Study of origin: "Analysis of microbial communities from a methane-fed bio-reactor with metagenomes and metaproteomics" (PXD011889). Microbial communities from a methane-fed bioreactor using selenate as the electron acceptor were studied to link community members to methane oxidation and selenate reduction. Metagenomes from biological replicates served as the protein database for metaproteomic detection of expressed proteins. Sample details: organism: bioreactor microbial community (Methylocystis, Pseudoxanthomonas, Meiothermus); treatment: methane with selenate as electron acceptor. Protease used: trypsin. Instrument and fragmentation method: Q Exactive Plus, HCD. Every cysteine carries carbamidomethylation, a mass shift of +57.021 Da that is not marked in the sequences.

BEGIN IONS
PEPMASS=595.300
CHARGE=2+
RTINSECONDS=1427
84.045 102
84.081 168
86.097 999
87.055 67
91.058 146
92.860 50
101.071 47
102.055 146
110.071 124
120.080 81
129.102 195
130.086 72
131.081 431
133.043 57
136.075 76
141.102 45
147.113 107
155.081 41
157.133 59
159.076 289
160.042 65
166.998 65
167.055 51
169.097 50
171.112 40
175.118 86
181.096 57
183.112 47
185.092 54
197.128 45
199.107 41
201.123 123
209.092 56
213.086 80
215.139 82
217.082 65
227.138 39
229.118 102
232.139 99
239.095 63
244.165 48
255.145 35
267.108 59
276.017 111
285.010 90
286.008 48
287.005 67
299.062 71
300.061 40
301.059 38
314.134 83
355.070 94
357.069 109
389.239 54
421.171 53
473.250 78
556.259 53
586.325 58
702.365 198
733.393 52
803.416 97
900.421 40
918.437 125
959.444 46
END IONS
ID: SALDTPTDLEK
Confidence: 99%
Mods: none
Elemental formula: C50H84N12O21
Calculated mass: 1188.5874 Da
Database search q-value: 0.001
Precursor neutral mass: 1188.585 Da
Peak labels:
147.113 y1
389.239 y3
702.365 y6
803.416 y7
918.437 y8
159.076 b2
129.102 y1-H2O
130.086 y1-NH3
900.421 y8-H2O
131.081 a2
244.165 a3
314.134 int DTP
556.259 int PTDLE
84.045 imm(E-H2O)
84.081 imm(K-NH3)
86.097 imm(L/I)
102.055 imm(E)